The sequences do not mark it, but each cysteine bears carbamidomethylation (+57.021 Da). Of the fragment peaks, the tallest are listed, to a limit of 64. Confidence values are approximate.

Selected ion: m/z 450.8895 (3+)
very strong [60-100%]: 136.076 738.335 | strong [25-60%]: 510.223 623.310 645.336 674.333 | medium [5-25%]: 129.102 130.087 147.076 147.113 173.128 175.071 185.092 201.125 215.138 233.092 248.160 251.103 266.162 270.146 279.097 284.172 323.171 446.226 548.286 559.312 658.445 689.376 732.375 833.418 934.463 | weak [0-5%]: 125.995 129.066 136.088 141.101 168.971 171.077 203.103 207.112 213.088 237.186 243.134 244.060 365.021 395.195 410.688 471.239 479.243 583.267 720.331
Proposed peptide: SSIETTSPTYHK (confidence 99%)
Modifications: none; Molecular formula: C58H91N15O22; Theoretical neutral mass: 1349.6463 Da; Mass error: +0.3 ppm; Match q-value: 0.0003; Neutral mass: 1349.647 Da; Stretches of unproven order: I3-E4, T9-Y10
Peak labels: 147.11: y1; 284.17: y2; 548.29: y4; 645.34: y5; 323.17: y5++; 732.38: y6; 833.42: y7; 934.46: y8; 175.07: b2; 129.10: y1-H2O; 130.09: y1-NH3; 266.16: y2-H2O; 623.31: y11-H2O++; 270.15: b3-H2O; 147.08: a2; 173.13: int(SI-CO); 185.09: int(SP); 201.13: int(SI); 203.10: int(TT); 215.14: int(IE-CO); 243.13: int(IE); 136.08: imm. Y

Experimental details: The study's record names Spodoptera frugiperda and Trichoplusia ni. Conditions of this sample: strain: High Five; material: cells; extract: tryptic peptides, high pH reversed-phase prefractionated; method: MaxQuant Andromeda peak list, HCD FTMS. The protease here was trypsin. Note that fragments of known charge are reported as if singly charged.